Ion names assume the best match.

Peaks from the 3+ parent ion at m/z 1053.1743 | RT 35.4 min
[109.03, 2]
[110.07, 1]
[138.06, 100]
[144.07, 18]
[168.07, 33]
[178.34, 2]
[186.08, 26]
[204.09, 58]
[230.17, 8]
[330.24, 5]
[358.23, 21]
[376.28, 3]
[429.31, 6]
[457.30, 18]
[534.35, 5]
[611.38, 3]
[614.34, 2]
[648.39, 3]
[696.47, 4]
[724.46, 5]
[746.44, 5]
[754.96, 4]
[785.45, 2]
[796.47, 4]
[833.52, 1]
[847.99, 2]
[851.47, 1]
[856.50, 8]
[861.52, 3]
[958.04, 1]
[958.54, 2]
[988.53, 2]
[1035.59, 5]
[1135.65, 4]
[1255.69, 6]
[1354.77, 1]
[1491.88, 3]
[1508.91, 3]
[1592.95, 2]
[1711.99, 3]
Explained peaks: y1 +K[+229.1629] = 376.28 | y3 +GT = 534.35 | y4 +N = 648.39 | y5 +H = 785.45 | b1 +[+229.1629]-Q = 358.23 | b2 +V = 457.30 | b4 +PG = 611.38 | b5 +L = 724.46 | b6 +H = 861.52 | y8-NH3 = 1035.59 | b7-NH3 = 958.54 | a1 = 330.24 | a2 = 429.31 | a5 = 696.47 | a6 = 833.52 | ox HexNAc fragment = 138.06 | ox HexNAc fragment = 144.07 | ox HexNAc-2H2O = 168.07 | ox HexNAc-H2O = 186.08 | ox HexNAc = 204.09 | Y0++ = 754.96 | Y1++ = 856.50 | Y2++ = 958.04 | Y0 = 1508.91 | Y1 = 1711.99 | imm H = 110.07 | whole tag = 230.17
Sequence: [+229.1629]-QVPGLHNGTK[+229.1629] carrying about 1648 Da of N-glycan of unsettled composition, taking the precursor as the M+1 isotope peak
ID confidence: probable
Precursor neutral mass: 3156.501 Da

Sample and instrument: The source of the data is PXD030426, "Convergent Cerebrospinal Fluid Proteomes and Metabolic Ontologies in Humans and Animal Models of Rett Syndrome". Species listed for the study: Homo sapiens and Rattus norvegicus. The study compares proteomes of wild type and Mecp2 knockout rat cortex, hippocampus and cerebrospinal fluid at postnatal day 25, cerebrospinal fluid of Rett syndrome patients before and after recombinant IGF-1 treatment, and LUHMES neurons carrying Mecp2 knockout or disease-associated point mutations. Tissue and cell samples were TMT-labelled; cerebrospinal fluid was measured label-free. Only two TMT pooled runs are deposited here. For digestion, trypsin was used. MS2 spectra: HCD, acquired on Orbitrap Fusion Lumos.